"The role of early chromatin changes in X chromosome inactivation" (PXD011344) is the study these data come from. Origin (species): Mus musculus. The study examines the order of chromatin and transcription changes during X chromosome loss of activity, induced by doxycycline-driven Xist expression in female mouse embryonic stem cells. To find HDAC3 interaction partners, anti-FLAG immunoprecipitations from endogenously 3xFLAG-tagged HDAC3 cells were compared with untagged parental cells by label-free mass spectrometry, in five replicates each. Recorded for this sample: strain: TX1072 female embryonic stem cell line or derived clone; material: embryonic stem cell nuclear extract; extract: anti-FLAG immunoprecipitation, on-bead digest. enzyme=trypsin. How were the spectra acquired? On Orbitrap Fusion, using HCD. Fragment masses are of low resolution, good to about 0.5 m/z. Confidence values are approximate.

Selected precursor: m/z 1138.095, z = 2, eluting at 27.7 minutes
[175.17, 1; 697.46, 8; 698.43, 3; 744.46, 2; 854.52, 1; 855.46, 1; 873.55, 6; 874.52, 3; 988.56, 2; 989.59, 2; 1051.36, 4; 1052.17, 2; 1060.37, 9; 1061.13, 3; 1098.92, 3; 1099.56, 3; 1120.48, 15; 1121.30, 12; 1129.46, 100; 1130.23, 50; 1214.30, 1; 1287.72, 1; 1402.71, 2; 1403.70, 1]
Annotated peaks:
  175.17 y1
  744.46 y7
  873.55 y8
  988.56 y9
  1060.37 y19++
  697.46 b6
  1287.72 b11
  1402.71 b12
  855.46 y8-H2O
  1099.56 y10-H2O
  1129.46 precursor-H2O++
  698.43 b6 iso1
  874.52 y8 iso1
  1403.70 b12 iso1
Suggested sequence: RTPVKDRFSAEDEALSNIAR - 0.90
Modifications: none | Formula: C96H159N31O33 | Share of listed intensity explained: 61% | Cleavages seen: 6 of 19 | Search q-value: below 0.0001 | Measured neutral mass: 2274.175 Da | Order not fixed by the main ion series: T2-D6, R7-E11, A14-A19